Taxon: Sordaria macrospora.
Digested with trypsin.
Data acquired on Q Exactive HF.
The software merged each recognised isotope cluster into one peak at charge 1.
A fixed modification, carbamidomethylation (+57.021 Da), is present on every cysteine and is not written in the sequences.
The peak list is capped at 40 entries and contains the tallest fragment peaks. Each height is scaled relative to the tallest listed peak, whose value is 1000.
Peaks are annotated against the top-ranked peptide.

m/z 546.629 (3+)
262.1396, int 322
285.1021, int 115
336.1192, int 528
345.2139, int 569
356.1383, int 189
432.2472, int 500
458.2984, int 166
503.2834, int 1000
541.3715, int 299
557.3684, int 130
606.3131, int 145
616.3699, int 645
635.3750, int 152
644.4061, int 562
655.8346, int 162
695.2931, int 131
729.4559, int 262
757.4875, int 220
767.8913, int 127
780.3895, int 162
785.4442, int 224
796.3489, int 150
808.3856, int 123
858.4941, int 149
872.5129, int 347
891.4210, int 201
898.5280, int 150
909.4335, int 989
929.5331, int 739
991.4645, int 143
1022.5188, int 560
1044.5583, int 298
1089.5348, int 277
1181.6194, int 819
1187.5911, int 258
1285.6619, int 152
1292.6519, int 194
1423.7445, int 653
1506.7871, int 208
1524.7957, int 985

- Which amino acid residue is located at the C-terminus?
  K (lysine).

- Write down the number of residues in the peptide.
  The peptide is 15 residues long.

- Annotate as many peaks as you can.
    262.1396 y2
  432.2472 y4
  503.2834 y5
  616.3699 y6
  729.4559 y7
  858.4941 y8
  929.5331 y9
  1044.5583 y10
  1181.6194 y11
  655.8346 y12 2+
  1423.7445 y13
  1524.7957 y14
  780.3895 b7
  909.4335 b8
  1022.5188 b9
  1292.6519 y12-H2O
  1506.7871 y14-H2O
  891.4210 b8-H2O

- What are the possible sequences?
  LTIEHDAELLAGLDK (very strong, 99%)

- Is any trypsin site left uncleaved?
  None.

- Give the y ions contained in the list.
  y2, y4, y5, y6, y7, y8, y9, y10, y11, y12, y13 and y14.